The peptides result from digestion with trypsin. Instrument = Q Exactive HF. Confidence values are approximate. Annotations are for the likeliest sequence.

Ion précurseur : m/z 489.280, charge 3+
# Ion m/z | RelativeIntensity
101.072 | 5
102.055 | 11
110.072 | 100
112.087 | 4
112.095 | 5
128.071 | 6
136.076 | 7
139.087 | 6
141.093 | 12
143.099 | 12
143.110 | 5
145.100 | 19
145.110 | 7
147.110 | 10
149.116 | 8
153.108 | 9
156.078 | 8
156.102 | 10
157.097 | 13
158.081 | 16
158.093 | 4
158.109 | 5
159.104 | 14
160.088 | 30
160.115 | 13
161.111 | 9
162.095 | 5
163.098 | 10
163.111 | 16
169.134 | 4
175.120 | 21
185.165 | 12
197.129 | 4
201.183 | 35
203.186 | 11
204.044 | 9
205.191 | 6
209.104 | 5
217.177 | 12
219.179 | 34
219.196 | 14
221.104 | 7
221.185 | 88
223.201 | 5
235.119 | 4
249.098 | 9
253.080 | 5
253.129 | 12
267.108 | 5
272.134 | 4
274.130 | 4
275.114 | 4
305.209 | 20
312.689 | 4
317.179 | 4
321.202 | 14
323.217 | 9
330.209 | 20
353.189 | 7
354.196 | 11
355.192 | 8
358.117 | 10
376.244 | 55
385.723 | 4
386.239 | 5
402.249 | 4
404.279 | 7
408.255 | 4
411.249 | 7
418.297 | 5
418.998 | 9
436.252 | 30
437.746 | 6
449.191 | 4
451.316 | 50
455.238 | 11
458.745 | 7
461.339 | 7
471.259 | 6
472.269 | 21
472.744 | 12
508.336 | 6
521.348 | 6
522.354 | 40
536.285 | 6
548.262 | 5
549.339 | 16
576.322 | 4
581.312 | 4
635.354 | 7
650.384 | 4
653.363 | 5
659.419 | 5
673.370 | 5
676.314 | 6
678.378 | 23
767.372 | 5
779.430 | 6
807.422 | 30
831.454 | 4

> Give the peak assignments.
451.316 [y1], 522.354 [y2], 659.419 [y3], 330.209 [y3^2], 436.252 [b1], 549.339 [b2], 678.378 [b3], 807.422 [b4], 472.744 [b5^2], 385.723 [y4-H2O^2], 408.255 [a1], 650.384 [a3], 779.430 [a4], 102.055 [Imm-E], 110.072 [Imm-H], 305.209 [tag ion]

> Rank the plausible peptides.
1. [iTRAQ8plex]-MLEEHAK[iTRAQ8plex]: 0.98

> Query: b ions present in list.
b1, b2, b3, b4 and b5.

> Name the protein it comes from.
Endoplasmic reticulum transmembrane protein (C7M84_006418, A0A423TF23), residues 206 to 212.

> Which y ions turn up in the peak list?
y1, y2 and y3.

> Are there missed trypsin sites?
The peptide contains none.